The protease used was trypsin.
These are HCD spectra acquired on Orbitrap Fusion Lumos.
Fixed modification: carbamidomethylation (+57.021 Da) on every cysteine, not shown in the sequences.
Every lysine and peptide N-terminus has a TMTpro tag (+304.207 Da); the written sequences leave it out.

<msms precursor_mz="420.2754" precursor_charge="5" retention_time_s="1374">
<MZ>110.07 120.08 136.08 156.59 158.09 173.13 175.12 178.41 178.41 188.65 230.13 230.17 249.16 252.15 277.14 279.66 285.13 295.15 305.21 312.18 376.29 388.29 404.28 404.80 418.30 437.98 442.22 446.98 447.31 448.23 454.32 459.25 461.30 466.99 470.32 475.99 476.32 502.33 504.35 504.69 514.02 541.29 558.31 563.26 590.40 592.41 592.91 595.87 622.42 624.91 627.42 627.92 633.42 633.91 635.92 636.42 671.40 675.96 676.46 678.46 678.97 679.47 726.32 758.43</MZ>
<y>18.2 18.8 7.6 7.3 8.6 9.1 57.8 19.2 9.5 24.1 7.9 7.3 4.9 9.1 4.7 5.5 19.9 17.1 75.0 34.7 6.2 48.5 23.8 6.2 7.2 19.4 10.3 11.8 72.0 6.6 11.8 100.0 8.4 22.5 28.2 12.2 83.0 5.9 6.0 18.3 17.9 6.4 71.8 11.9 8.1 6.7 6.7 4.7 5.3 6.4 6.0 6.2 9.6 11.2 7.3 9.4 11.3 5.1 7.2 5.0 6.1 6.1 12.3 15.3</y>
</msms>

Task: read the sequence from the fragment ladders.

Precursor at m/z 420.2754 and 5+, hence neutral mass 2096.341 Da.

y ladder, read from the C-terminal end, beginning with water plus a proton (19.018):
y1 175.12: +156.10 = R
y2 312.18: +137.06 = H
y3 459.25: +147.07 = F
y4 558.31: +99.06 = V
y5 671.40: +113.09 = L/I
y6 758.43: +87.03 = S
From the last y ion to the whole peptide (MH+): 1338.92 = a stretch of undetermined residues

From these steps alone: <gap 1338.92>SLVFHR. L stands for leucine or isoleucine, which have the same mass.

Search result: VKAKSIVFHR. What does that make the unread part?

Gap 1338.92 -> [+304.2071]-VK[+304.2071]AK[+304.2071] (1338.917)
Peptide mass: 2096.340 Da (calculated).

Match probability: 99%
Peak assignments: 110.07: H immonium | 120.08: F immonium | 156.59: y2++ | 158.09: y1-NH3 | 175.12: y1 | 230.13: y3++ | 279.66: y4++ | 285.13: internal-FH | 295.15: y2-NH3 | 305.21: tag ion | 312.18: y2 | 376.29: a1 | 404.28: b1 | 442.22: y3-NH3 | 447.31: b4+++ | 454.32: b3++ | 459.25: y3 | 476.32: b5+++ | 504.35: internal-KA | 514.02: b6+++ | 541.29: y4-NH3 | 558.31: y4 | 595.87: y7++ | 671.40: y5 | 758.43: y6